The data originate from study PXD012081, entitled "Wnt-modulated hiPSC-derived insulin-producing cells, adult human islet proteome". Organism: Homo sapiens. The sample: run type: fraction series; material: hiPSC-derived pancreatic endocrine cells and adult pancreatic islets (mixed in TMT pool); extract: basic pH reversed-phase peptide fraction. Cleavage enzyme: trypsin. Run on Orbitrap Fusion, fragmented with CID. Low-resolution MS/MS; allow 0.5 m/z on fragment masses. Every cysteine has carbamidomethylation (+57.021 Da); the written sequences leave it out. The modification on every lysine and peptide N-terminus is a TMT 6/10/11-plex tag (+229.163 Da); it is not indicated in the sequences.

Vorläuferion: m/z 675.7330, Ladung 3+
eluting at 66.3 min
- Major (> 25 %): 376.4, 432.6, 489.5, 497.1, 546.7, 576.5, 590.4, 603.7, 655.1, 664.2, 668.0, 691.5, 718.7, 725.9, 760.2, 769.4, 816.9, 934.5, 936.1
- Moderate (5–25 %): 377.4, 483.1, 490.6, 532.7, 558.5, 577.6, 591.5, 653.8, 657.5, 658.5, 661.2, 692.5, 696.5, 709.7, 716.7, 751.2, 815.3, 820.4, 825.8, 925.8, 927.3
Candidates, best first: {"KFEEVNETTLK": 0.99}
Molecular formula: C83[13C]12H156N17[15N]3O27
Monoisotopic mass: 2024.1762 Da
Precursor mass error: +0.5 ppm
Bond coverage: 8 of 10
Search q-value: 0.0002
From protein: P2X purinoceptor 3 (P2RX3, P56373)
Fragment assignments:
376.4: y1
489.5: y2
590.4: y3
691.5: y4
820.4: y5
934.5: y6
432.6: b3++
497.1: b4++
546.7: b5++
603.7: b6++
668.0: b7++
718.7: b8++
769.4: b9++
825.8: b10++
377.4: y1 M+1
490.6: y2 M+1
591.5: y3 M+1
692.5: y4 M+1